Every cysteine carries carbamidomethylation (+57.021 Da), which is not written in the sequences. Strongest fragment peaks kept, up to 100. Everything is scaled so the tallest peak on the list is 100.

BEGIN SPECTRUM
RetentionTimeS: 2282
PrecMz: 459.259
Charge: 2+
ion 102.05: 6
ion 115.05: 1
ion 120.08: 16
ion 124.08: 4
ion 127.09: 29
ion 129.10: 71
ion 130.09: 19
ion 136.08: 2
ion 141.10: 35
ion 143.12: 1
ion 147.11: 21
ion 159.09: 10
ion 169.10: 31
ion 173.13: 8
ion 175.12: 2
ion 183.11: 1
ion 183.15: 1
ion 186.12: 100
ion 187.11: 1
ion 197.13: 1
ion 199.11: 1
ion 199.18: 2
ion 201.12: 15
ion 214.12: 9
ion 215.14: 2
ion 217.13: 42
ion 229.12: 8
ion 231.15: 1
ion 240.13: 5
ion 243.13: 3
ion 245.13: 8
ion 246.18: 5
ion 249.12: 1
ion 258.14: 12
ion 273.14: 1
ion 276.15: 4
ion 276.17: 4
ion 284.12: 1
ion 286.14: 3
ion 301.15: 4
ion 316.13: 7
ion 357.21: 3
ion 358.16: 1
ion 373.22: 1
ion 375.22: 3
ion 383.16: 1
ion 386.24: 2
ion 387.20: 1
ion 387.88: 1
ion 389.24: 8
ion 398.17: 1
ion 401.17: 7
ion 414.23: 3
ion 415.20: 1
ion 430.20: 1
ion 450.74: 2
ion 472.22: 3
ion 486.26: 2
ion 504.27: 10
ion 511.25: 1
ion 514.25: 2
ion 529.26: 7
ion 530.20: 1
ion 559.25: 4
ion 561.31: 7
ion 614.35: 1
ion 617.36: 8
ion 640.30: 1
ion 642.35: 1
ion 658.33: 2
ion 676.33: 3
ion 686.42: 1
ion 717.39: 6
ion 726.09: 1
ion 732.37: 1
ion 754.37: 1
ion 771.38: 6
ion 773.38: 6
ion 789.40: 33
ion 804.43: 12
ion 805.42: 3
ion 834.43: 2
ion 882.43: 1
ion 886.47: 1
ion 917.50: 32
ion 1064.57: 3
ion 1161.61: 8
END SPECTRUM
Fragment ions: 129.10 (y1-18), 147.11 (y1), 130.09 (y1-17), 201.12 (b2), 804.43 (y7), 258.14 (b3), 159.09 (W immonium), 173.13 (a2), 561.31 (y4), 717.39 (y6), 102.05 (E immonium), 240.13 (b3-18), 246.18 (y2), 357.21 (b4), 375.22 (y3), 183.11 (b2-18)
Interpretation: ISGVWEVK
P(correct): 99%
Modifications: none
Elemental formula: C43H68N10O12
Calculated monoisotopic mass: 916.5018 Da
Matched intensity: 29%
Backbone bonds with an ion: 7 of 7
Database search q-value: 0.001
From protein: Lipocalin-like domain-containing protein (TPE_0819, S5ZT68)
Residues: 32-39
Observed mass: 916.503 Da

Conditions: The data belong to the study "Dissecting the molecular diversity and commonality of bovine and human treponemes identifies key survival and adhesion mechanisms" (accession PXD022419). Proteins were cut into peptides with trypsin. Recorded on Q Exactive.